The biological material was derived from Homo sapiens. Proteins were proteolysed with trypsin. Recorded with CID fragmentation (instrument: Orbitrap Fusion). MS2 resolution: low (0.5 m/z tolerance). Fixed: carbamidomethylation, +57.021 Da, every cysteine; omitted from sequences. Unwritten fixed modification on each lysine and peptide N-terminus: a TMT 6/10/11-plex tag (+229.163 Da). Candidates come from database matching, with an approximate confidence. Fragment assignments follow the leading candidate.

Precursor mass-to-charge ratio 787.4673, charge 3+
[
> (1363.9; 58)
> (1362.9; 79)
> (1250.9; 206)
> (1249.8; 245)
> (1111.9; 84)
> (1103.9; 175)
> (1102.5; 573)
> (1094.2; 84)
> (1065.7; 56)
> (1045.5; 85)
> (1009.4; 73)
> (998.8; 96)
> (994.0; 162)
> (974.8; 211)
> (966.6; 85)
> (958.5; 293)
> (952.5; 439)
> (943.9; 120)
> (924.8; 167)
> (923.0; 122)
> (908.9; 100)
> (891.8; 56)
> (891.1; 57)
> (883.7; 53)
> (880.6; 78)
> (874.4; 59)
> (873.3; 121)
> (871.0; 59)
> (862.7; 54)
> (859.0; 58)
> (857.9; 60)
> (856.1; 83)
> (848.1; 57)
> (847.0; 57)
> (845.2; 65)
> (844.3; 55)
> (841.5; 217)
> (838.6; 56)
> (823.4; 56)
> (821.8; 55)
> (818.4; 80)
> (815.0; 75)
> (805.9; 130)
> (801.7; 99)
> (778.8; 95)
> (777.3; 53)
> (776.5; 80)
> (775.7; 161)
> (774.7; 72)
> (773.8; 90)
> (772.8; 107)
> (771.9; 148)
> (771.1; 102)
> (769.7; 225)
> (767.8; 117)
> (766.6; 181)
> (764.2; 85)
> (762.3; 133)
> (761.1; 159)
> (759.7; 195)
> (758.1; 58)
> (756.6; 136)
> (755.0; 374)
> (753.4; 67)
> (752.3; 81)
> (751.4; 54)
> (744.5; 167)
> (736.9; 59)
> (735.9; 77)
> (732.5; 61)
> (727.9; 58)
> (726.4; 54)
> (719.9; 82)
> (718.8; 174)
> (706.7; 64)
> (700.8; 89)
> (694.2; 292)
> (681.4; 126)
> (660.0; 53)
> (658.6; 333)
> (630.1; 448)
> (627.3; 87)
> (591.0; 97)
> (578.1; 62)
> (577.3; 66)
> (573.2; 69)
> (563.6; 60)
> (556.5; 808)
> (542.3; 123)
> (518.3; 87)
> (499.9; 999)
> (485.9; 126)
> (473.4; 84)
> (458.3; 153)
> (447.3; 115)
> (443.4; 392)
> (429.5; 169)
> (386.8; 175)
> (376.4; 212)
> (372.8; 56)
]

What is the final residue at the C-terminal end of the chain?
Arginine, written R.

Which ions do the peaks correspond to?
443.4: b4^2+, 499.9: b5^2+, 556.5: b6^2+ or y5-NH3, 630.1: b7^2+, 658.6: b8^2+, 694.2: b9^2+, 744.5: b10^2+ or a3, 759.7: y6, 801.7: b11^2+, 952.5: b13^2+, 974.8: y8, 998.8: b5, 1045.5: y9, 1102.5: y10, 1111.9: b6, 1249.8: y11, 1250.9: y11 M+1, 1362.9: y12, 1363.9: y12 M+1

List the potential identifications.
KGQLLIFGATNWDLIGR (confidence 99%)

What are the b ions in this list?
b4, b5, b6, b7, b8, b9, b11 and b13.

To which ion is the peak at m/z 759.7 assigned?
Ion y6 is the peak at m/z 759.7: the last 6 residues (WDLIGR), charge 1+.

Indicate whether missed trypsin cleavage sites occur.
n = 1; after K1.

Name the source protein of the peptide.
Protein RCC2 (RCC2, Q9P258), residues 103 to 119.